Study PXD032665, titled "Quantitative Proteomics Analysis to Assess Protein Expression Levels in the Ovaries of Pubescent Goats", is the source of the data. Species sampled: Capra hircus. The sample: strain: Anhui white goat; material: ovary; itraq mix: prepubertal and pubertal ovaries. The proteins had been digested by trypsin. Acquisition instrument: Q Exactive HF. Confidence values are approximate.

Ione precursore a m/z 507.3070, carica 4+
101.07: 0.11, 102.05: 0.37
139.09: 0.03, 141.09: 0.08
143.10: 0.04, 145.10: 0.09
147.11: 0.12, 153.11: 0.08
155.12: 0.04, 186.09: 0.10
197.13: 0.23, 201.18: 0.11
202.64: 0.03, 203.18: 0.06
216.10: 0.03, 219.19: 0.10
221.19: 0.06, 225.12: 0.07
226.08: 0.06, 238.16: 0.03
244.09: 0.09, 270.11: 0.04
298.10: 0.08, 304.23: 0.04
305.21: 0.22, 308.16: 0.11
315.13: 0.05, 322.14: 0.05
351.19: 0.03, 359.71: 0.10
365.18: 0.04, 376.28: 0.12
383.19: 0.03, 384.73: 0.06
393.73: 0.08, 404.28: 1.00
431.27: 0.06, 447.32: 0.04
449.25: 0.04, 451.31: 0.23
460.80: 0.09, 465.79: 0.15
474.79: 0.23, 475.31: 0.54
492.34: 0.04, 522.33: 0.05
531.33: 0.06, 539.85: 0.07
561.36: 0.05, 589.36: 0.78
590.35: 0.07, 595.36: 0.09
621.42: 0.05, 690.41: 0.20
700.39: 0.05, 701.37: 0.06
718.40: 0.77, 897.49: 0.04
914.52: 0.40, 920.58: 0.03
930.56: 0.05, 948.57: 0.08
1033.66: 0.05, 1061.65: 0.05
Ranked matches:
1) [iTRAQ8plex]-RLTVSSLQESGLK[iTRAQ8plex] [almost certain, 99%]
Mods: an iTRAQ 8-plex tag on the N-terminus and an iTRAQ 8-plex tag on K13 | Molecular formula: C74[13C]14H156N24[15N]2O27 | Calculated monoisotopic mass: 2025.2044 Da | Matched intensity: 31% | Cleavages seen: 6 of 12 | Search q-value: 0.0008 | Protein match: Filamin A (FLNA, A0A452E7C9) | Position in protein: 2334-2346 | Species: Capra hircus | Precursor neutral mass: 2025.199 Da | Order not shown by the fragments: R1-S5, E9-S10, G11-L12
Ions assigned: imm Q at 101.07, imm E at 102.05, cleaved tag at 305.21, b5++ at 431.27, y1 at 451.31, b6-H2O++ at 465.79, b6++ at 474.79, b7-H2O++ at 522.33, b7++ at 531.33, b8++ at 595.36, y3 at 621.42, y11-NH3++ at 718.40, a6 at 920.58, b6-H2O at 930.56, b6 at 948.57, a7 at 1033.66, b7 at 1061.65